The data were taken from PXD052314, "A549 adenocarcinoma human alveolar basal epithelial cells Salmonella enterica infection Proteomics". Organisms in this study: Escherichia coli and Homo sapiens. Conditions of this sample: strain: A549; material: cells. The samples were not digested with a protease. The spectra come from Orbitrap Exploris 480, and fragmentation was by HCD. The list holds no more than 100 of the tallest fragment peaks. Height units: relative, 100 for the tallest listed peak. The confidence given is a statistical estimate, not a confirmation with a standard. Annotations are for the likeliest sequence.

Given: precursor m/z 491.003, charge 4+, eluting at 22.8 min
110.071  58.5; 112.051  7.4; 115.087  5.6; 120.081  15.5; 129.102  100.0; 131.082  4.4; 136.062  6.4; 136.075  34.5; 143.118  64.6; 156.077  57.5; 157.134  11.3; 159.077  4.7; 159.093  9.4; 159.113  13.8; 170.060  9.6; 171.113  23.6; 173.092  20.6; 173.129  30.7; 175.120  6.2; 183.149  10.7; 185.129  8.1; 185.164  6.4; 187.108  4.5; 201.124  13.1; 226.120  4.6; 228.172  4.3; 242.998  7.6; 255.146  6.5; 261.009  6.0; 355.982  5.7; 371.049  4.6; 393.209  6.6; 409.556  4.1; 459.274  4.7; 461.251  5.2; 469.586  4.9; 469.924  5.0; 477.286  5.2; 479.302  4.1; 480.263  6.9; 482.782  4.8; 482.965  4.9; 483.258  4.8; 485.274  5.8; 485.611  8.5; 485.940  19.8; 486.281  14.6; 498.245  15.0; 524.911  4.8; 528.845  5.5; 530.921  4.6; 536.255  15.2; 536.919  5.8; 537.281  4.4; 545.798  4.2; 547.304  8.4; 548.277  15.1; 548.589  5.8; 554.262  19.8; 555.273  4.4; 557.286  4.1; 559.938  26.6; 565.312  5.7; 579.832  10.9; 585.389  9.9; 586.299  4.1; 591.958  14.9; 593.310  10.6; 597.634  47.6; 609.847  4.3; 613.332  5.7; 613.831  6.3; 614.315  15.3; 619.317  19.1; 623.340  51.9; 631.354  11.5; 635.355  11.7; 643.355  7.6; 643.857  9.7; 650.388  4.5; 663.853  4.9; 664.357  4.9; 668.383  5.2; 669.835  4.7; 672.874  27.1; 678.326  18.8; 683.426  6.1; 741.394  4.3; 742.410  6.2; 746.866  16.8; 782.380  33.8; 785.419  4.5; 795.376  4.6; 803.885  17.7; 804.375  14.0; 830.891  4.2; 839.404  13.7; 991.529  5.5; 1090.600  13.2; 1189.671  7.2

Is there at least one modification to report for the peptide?
Modifications to report: none.

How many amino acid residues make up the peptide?
Its length is 17 residues.

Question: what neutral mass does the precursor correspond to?
Take the m/z, subtract 1.00728, multiply what remains by 4, and you get 1959.983 Da.

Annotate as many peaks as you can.
110.071 = H immonium, 143.118 = a2+, 171.113 = b2+, 393.209 = y6++, 498.245 = y12+++, 536.255 = y13+++, 547.304 = y4+, 548.277 = y9-H2O++, 557.286 = y9++, 559.938 = y14+++, 597.634 = y15+++, 678.326 = y11++, 746.866 = y12++, 785.419 = y6+, 795.376 = y13-NH3++, 803.885 = y13++, 830.891 = y14-NH3++, 839.404 = y14++

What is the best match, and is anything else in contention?
AVLANHQNGRDTHMRQI
Match confidence: high

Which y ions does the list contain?
y4, y6, y9, y11, y12, y13, y14 and y15.

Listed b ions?
b2.